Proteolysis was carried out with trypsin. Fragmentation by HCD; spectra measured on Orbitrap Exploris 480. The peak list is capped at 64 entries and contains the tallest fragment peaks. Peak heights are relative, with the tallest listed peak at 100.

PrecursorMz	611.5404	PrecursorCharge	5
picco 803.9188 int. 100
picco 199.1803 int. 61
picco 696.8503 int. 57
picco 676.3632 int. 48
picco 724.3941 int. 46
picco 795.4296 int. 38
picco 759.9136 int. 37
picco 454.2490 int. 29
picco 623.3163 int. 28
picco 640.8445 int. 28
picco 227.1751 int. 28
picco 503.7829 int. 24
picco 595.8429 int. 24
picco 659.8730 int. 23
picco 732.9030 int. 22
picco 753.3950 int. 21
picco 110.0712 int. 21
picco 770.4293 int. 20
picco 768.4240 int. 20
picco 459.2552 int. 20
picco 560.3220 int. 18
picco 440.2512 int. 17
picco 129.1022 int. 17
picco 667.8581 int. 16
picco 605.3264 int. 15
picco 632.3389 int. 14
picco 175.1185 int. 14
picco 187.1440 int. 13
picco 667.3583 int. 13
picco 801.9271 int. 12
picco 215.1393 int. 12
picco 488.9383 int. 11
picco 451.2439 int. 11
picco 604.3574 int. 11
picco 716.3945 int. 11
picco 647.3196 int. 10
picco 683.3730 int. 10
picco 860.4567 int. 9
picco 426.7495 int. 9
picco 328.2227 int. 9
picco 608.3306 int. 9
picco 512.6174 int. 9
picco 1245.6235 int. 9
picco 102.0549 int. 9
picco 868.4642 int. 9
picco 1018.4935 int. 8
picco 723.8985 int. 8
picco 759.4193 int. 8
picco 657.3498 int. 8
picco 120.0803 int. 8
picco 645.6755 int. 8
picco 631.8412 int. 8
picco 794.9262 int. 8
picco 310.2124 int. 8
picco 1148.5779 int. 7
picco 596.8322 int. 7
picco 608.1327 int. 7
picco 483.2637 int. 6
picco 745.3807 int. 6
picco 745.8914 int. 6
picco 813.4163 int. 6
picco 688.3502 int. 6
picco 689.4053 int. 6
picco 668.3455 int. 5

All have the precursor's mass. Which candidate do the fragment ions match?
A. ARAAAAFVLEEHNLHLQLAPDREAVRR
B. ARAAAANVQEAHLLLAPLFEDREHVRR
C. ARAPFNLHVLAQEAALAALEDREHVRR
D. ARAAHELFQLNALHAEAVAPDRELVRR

Option C: ARAPFNLHVLAQEAALAALEDREHVRR. For the b and y ions, the match counts are 2 for A, 3 for B, 26 for C and 1 for D.

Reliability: almost certain
What each peak is:
676.36  y11++
724.39  b13++
795.43  b15++
759.91  b14++
454.25  b8++
640.84  y10++
503.78  b9++
595.84  b11++
659.87  b12++
732.90  y12++
110.07  immonium H
770.43  b7+
768.42  y13++
560.32  b10++
440.25  b12+++
667.86  y11-H2O++ M+1
605.33  y9++
175.12  y1+
667.36  y11-H2O++
488.94  y12+++
451.24  y11+++
716.39  y19+++
683.37  y18+++
426.75  y6++
608.33  prec-NH3^5 M+1
512.62  y13+++
102.05  immonium E
868.46  y15++
723.90  y12-H2O++
759.42  y13-H2O++
657.35  b6+
120.08  immonium F
645.68  y17+++
631.84  y10-H2O++
608.13  prec-NH3^5
483.26  b13+++